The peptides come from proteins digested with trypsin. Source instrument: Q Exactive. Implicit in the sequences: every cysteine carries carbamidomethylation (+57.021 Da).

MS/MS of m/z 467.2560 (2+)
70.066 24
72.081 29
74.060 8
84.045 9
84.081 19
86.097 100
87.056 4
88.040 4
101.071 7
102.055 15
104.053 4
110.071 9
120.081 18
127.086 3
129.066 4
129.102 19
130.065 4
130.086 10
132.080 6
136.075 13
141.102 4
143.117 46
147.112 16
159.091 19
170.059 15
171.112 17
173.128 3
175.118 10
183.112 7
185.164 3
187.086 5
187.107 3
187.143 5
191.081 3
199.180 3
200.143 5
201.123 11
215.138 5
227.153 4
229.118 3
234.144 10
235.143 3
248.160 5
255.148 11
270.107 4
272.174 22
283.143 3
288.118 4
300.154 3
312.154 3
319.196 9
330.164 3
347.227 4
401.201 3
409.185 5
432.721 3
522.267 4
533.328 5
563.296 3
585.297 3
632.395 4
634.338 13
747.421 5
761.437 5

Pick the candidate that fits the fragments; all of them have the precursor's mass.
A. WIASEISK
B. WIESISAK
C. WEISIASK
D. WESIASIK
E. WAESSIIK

A. Matched b and y ion counts: 6 for A, 3 for B, 3 for C, 3 for D and 2 for E.

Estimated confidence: 99%
What each peak is: y1 = 147.112; y2 = 234.144; y3 = 347.227; y5 = 563.296; y6 = 634.338; y7 = 747.421; y1-H2O = 129.102; y1-NH3 = 130.086; a2 = 272.174; int(ASE-H2O) = 270.107; int(ASE) = 288.118; int(SEI-H2O) = 312.154; int(SEI) = 330.164; int(IASE) = 401.201; imm(E-H2O) = 84.045; imm(K-NH3) = 84.081; imm(L/I) = 86.097; imm(E) = 102.055; imm(W) = 159.091